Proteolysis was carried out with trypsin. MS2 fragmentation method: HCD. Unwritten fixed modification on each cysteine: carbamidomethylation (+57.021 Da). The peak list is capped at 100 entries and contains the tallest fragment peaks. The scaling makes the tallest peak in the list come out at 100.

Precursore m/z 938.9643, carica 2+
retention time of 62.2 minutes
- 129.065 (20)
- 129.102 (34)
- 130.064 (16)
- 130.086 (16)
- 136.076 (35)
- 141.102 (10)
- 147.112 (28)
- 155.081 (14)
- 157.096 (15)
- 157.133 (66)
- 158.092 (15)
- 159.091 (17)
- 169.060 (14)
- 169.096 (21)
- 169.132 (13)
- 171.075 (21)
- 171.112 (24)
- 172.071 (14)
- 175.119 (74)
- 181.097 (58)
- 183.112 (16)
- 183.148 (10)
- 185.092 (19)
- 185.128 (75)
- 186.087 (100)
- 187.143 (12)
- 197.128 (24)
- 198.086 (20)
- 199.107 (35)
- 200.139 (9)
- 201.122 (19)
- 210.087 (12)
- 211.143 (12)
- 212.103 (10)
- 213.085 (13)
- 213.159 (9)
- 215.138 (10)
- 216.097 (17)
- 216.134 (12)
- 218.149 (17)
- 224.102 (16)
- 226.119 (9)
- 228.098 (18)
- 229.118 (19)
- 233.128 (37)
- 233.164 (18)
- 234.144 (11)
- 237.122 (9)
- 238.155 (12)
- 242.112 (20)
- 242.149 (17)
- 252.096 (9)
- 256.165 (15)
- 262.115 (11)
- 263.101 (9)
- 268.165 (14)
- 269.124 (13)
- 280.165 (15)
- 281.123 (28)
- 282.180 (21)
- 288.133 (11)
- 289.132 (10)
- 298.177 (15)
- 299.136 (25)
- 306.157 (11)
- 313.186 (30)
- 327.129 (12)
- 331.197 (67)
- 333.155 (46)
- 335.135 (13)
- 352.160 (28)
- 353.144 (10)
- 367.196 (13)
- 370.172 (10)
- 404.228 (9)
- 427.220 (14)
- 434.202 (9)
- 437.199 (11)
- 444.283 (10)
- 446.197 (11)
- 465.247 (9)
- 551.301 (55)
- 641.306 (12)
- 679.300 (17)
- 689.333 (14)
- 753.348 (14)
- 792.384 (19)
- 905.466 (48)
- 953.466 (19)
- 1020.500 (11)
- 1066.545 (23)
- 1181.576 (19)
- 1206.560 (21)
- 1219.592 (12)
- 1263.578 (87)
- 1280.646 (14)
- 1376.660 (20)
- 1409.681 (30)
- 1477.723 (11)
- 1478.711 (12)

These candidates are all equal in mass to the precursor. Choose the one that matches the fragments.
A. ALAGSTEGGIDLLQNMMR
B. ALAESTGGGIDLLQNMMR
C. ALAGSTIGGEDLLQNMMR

Answer: C

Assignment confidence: 0.99
Annotation: 1263.578 (y11); 185.128 (b2); 175.119 (y1); 157.133 (a2); 905.466 (y7); 313.186 (b4); 1206.560 (y10); 198.086 (AGS-H2O internal); 1376.660 (y12); 792.384 (y6); 242.149 (LAG internal); 216.097 (AGS internal); 679.300 (y5); 256.165 (b3); 158.092 (y1-NH3); 238.155 (b3-H2O); 437.199 (y3); 1020.500 (y8); 306.157 (y2); 1477.723 (y13); 289.132 (y2-NH3)